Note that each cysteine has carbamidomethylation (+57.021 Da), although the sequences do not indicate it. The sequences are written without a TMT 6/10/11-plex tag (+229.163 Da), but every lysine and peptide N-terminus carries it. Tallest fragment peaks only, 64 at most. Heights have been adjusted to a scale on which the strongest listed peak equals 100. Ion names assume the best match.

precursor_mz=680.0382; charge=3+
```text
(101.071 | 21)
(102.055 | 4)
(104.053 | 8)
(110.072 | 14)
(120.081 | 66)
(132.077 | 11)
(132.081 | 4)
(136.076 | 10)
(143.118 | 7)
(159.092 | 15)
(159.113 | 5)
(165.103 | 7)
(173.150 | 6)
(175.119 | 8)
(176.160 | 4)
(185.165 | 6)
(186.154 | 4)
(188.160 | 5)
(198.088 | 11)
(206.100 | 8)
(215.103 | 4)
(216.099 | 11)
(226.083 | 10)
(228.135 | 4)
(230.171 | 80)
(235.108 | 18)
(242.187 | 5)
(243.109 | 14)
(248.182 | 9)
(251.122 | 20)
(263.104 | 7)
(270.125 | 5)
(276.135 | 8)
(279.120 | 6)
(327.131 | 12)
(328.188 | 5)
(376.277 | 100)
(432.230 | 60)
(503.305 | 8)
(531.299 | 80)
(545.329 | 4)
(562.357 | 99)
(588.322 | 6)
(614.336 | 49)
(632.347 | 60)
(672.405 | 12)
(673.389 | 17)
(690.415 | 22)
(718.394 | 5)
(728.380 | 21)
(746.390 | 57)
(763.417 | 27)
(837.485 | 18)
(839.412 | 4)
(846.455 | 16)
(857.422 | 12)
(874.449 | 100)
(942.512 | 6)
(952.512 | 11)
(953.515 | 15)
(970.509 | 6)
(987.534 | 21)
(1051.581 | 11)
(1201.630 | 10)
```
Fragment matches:
376.277  y1
562.357  y2
690.415  y3
837.485  y4
952.512  y5
1051.581  y6
432.230  b2
531.299  b3
632.347  b4
746.390  b5
874.449  b6
987.534  b7
1201.630  b9
545.329  y2-NH3
672.405  y3-H2O
673.389  y3-NH3
614.336  b4-H2O
728.380  b5-H2O
857.422  b6-NH3
970.509  b7-NH3
503.305  a3
718.394  a5
846.455  a6
198.088  internal TN-H2O
215.103  internal DV
216.099  internal TN
235.108  internal DF-CO
243.109  internal NQ
263.104  internal DF
276.135  internal FQ
328.188  internal LVD
101.071  immonium Q
120.081  immonium F
159.092  immonium W
230.171  tag ion
Best hit: SDVTNQLVDFQWK
Reliability: 99%
Lower-ranked matches: n/a
Chemical formula: C87[13C]8H146N20[15N]2O27
Monoisotopic mass: 2037.0937 Da
Precursor mass error: -0.4 ppm
Cleavages seen: 11 of 12
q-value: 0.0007
Protein match: COMM domain-containing protein 6 (COMMD6, Q7Z4G1)
Residues: 13-25
Organism: Homo sapiens
Neutral mass: 2037.093 Da

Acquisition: Organism of origin: Homo sapiens. Sample conditions: strain: iPSC line with NKX2-1 GFP and SFTPC tdTomato reporters; material: iPSC-derived alveolar epithelial type 2 cells; genotype: doxycycline-inducible KRAS G12D in AAVS1; extract: whole proteome; tmt mix: doxycycline vs vehicle. The proteins were cleaved with trypsin. Measurements were performed with Q Exactive HF-X as the instrument. Peaks come from MaxQuant's processed lists, in which most multiply charged fragments are given as 1+.